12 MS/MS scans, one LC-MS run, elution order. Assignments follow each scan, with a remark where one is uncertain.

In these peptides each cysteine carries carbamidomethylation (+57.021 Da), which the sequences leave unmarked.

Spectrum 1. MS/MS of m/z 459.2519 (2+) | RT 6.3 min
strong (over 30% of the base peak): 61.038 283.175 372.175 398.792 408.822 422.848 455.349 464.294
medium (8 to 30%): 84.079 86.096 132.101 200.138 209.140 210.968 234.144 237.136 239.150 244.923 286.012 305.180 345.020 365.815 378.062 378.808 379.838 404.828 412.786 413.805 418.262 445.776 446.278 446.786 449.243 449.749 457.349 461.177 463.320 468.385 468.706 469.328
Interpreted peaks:
m/z 234.144: y2 +SK
m/z 305.180: y3 +A
m/z 418.262: y4 +L
m/z 372.175: b3 +ELE
m/z 84.079: imm. K-NH3
m/z 86.096: imm. L/I
Peptide candidates: {"ELEQLASK": 0.90}

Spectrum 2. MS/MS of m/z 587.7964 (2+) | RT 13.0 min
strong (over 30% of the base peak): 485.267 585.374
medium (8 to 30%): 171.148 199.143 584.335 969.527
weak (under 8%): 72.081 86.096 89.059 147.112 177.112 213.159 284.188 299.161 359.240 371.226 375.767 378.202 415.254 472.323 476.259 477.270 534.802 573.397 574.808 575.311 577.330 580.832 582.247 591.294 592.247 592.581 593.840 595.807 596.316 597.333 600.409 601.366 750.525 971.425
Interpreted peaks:
m/z 359.240: y3 +LAR
m/z 472.323: y4 +I
m/z 601.366: y5 +E
m/z 584.335: y5-NH3
m/z 86.096: imm. L/I
Peptide candidates: {"EMANQEILAR": 0.90}

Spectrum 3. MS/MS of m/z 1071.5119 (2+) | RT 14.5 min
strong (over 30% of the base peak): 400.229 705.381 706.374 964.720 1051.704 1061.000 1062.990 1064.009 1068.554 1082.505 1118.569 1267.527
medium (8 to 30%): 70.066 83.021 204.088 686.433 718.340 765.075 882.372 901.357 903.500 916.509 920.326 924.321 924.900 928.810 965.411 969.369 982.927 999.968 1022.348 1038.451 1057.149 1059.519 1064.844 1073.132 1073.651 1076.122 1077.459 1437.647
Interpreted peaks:
m/z 400.229: y3 +PQR
m/z 705.381: y6 +PHA
m/z 1118.569: y11
m/z 1437.647: b16
m/z 1062.990: precursor-NH3++
m/z 70.066: imm. P
Peptide candidates: {"DVSGASSSAYVGGEGIPHAPQR": 0.60, "another sequence or form": 0.40}

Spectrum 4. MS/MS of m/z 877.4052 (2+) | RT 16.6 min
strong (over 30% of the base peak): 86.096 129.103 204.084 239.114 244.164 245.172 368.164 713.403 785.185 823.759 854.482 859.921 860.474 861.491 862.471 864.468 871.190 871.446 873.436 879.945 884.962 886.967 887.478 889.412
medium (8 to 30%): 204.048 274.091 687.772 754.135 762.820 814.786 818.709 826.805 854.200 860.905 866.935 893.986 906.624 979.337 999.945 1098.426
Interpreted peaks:
m/z 244.164: y2 +PK
m/z 713.403: y6
m/z 239.114: b2 +TH
m/z 368.164: b3 +E
m/z 129.103: y1-H2O
m/z 86.096: imm. L/I
Peptide candidates: {"THECPMVADPCVLPK": 0.90}

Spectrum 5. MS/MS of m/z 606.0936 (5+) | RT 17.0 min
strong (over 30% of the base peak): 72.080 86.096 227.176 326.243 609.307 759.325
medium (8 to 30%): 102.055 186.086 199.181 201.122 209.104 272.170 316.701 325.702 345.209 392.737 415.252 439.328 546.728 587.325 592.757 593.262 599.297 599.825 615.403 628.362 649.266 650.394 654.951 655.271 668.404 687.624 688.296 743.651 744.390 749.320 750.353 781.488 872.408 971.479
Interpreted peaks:
m/z 687.624: y16+++
m/z 749.320: y18+++ +GQ
m/z 668.404: b6
m/z 781.488: b7 +I
m/z 650.394: b6-H2O
m/z 325.702: b6-H2O++
m/z 415.252: internal-ITSI
m/z 72.080: imm. V
m/z 86.096: imm. L/I
m/z 102.055: imm. E
Peptide candidates: {"IRPITSIGQVQNYMEHHCNNSTDRR": 0.60, "another sequence or form": 0.40}

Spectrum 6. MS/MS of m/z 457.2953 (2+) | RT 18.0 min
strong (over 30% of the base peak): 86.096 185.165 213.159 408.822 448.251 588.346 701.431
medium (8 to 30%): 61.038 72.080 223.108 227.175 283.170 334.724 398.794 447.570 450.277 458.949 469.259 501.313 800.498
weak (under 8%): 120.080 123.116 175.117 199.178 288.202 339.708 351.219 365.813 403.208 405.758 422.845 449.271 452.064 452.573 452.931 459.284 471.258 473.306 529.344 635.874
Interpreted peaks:
m/z 175.117: y1 +R
m/z 288.202: y2 +I
m/z 501.313: y4 +NV
m/z 588.346: y5 +S
m/z 701.431: y6 +I
m/z 351.219: y6++
m/z 800.498: y7 +V
m/z 213.159: b2 +LV
m/z 185.165: a2
m/z 72.080: imm. V
m/z 86.096: imm. L/I
Peptide candidates: {"LVISNVIR": 0.99}

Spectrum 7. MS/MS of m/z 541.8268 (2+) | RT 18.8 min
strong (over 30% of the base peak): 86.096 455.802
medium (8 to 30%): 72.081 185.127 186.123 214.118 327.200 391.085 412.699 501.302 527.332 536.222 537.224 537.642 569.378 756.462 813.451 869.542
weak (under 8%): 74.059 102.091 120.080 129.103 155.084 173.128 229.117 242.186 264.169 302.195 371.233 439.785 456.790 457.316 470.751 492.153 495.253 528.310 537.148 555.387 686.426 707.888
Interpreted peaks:
m/z 501.302: y5
m/z 756.462: y8 +AAI
m/z 869.542: y9 +L
m/z 214.118: b2 +NV
m/z 327.200: b3 +L
m/z 129.103: y1-H2O
m/z 186.123: a2
m/z 72.081: imm. V
m/z 86.096: imm. L/I
Peptide candidates: {"NVLAAISPAVK": 0.85, "another sequence or form": 0.15}

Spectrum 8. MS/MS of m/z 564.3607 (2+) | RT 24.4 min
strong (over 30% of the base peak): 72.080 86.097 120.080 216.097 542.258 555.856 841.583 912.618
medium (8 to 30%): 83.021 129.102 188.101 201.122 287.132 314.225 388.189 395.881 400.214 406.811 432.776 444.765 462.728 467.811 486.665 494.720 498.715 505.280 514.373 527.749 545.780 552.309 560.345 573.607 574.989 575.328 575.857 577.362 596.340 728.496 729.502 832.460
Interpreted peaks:
m/z 514.373: y4
m/z 314.225: y5++ +I
m/z 728.496: y6 +T
m/z 841.583: y7 +L
m/z 912.618: y8 +A
m/z 216.097: b2 +NT
m/z 287.132: b3 +A
m/z 400.214: b4 +L
m/z 596.340: b6-H2O
m/z 188.101: a2
m/z 555.856: precursor-NH3++
m/z 86.097: imm. L/I
Peptide candidates: {"NTALTIILIR": 0.90}

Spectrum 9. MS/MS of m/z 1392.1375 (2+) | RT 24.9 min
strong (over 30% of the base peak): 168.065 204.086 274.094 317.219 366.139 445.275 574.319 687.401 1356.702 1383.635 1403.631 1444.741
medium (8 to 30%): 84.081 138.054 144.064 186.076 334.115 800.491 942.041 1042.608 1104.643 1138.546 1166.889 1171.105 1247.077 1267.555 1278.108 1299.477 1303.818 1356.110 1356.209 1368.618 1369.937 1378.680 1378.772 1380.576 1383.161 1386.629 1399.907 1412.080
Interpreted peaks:
m/z 317.219: y3 +VAK
m/z 445.275: y4 +Q
m/z 574.319: y5 +E
m/z 687.401: y6 +I
m/z 800.491: y7 +L
m/z 1042.608: y9 +LE
m/z 1444.741: y12 +NQC
m/z 1138.546: y19++
m/z 1383.635: precursor-NH3++
m/z 84.081: imm. K-NH3
Peptide candidates: {"EYNTNSCDQNLNQCLELIEQVAK": 0.90}

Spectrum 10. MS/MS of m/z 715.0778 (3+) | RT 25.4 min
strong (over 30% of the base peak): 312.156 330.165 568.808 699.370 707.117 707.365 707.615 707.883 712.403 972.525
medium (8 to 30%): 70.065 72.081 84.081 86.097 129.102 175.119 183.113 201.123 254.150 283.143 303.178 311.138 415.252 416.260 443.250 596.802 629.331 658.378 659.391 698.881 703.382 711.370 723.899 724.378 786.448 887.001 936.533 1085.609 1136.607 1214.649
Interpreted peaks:
m/z 175.119: y1 +R
m/z 887.001: b17++
m/z 936.533: b18++ +V
m/z 254.150: b3-H2O
m/z 70.065: imm. P
m/z 72.081: imm. V
m/z 84.081: imm. K-NH3
m/z 86.097: imm. L/I
Peptide candidates: {"GTLVSTLQEVKPTTFLGVPR": 0.60, "another sequence or form": 0.40}

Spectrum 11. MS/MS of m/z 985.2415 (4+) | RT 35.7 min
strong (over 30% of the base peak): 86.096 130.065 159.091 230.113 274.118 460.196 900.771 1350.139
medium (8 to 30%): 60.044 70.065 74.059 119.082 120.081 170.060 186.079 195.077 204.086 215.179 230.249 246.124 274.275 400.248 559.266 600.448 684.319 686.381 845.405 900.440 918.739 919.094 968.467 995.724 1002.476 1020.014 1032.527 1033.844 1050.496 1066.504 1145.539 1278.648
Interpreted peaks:
m/z 686.381: y6
m/z 1020.014: y18++
m/z 274.118: b2 +SW
m/z 460.196: b3 +W
m/z 559.266: b4 +V
m/z 60.044: a1
m/z 246.124: a2
m/z 70.065: imm. P
m/z 74.059: imm. T
m/z 86.096: imm. L/I
m/z 159.091: imm. W
Peptide candidates: {"SWWVGDIPVSGSLLTDWSQDTMNELHLAIPAEITR": 0.60, "another sequence or form": 0.40}

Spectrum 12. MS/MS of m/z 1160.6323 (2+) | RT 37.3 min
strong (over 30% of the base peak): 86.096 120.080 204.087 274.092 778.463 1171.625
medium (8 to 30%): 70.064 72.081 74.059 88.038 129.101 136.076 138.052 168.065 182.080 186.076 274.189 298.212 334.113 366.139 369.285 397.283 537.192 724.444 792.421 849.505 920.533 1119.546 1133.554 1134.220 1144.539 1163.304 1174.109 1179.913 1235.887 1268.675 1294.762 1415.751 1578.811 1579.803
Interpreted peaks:
m/z 274.189: y2 +VR
m/z 778.463: y6
m/z 849.505: y7 +A
m/z 920.533: y8 +A
m/z 1268.675: y12
m/z 1415.751: y13 +F
m/z 1578.811: y14 +Y
m/z 298.212: b3 +LLA
m/z 397.283: b4 +V
m/z 724.444: b7-H2O
m/z 369.285: a4
m/z 70.064: imm. P
m/z 72.081: imm. V
m/z 74.059: imm. T
m/z 86.096: imm. L/I
m/z 120.080: imm. F
m/z 136.076: imm. Y
m/z 1579.803: y14 13C
Peptide candidates: {"LLAVMTLYFGSGFAAPFFIVR": 0.90}

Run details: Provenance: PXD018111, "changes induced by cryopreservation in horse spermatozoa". In terms of species, the sample is from Equus caballus. The study examines how cryopreservation changes the proteome of stallion spermatozoa. It uses a split-sample design: each ejaculate was divided into a fresh aliquot and a frozen-thawed aliquot. Samples were pooled per stallion before LC-MS/MS proteomics. Recorded for this sample: material: spermatozoa; method: UHPLC-Q-TOF MS/MS, positive mode. Proteins were proteolysed with trypsin. Fragmented by CID.